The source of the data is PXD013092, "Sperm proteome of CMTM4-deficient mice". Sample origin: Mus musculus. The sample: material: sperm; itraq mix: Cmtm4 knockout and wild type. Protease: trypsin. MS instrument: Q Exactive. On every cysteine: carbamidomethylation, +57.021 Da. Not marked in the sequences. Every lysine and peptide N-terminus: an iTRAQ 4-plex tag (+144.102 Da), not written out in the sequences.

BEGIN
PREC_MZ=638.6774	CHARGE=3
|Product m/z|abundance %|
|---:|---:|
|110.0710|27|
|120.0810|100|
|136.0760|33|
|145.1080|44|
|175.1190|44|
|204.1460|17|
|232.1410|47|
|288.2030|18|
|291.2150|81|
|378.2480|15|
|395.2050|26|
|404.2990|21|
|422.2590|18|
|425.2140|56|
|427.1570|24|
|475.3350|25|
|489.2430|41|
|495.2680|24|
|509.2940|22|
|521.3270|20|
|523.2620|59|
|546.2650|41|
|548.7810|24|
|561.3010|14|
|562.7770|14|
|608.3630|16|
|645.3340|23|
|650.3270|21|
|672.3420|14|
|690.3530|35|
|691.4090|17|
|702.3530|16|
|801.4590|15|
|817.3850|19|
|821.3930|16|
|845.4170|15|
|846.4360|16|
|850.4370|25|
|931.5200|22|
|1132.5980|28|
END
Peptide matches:
* AHGVVVEDITVEQAFR - high, 90%
Modifications: only the fixed ones | Formula: C82[13C]3H136N23[15N]O26 | Calculated monoisotopic mass: 1913.0129 Da | Error: -1.3 ppm | Explained intensity: 26% | Backbone bonds with an ion: 5 of 15 | Organism: Mus musculus | Neutral mass: 1913.010 Da | Order not fixed by the main ion series: A1-V4, V6-I9, T10-V11, E12-F15
Assignments:
F immonium 120.0810
y1 175.1190
whole tag 145.1080
H immonium 110.0710
y7 850.4370
b4 509.2940
y5 650.3270
b5 608.3630